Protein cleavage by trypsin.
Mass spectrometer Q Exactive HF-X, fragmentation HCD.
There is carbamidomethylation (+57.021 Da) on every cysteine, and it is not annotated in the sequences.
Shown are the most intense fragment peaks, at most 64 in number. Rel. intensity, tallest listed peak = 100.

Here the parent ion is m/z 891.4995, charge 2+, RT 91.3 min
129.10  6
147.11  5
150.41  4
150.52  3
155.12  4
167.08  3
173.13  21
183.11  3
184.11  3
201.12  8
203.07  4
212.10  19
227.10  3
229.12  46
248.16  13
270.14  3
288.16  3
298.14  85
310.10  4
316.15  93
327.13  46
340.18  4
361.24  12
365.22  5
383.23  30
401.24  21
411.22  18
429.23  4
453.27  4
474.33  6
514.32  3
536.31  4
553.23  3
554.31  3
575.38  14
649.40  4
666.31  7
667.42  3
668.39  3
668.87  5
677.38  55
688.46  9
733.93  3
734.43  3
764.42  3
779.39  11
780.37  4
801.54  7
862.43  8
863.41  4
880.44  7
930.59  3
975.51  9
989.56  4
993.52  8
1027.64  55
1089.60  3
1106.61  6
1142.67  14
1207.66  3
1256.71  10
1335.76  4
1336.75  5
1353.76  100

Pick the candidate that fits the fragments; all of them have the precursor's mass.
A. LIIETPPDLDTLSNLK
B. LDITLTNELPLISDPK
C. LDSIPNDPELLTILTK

C, peptide LDSIPNDPELLTILTK.

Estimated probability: 0.99
Annotated peaks:
mz,ion
147.11,y1 +K
248.16,y2 +T
361.24,y3 +L
474.33,y4 +I
575.38,y5 +T
688.46,y6 +L
801.54,y7 +L
930.59,y8 +E
1027.64,y9 +P
514.32,y9++
1142.67,y10 +D
1256.71,y11 +N
1353.76,y12 +P
677.38,y12++
733.93,y13++ +I
229.12,b2 +LD
316.15,b3 +S
429.23,b4 +I
129.10,y1-H2O
1335.76,y12-H2O
668.87,y12-NH3++
298.14,b3-H2O
411.22,b4-H2O
201.12,a2
288.16,a3
401.24,a4
184.11,internal PN-CO
203.07,internal DS
212.10,internal PN
227.10,internal PE
327.13,internal PND
340.18,internal PEL
453.27,internal PELL
553.23,internal PNDPE
666.31,internal PNDPEL
734.43,y13++ iso1
1336.75,y12-H2O iso1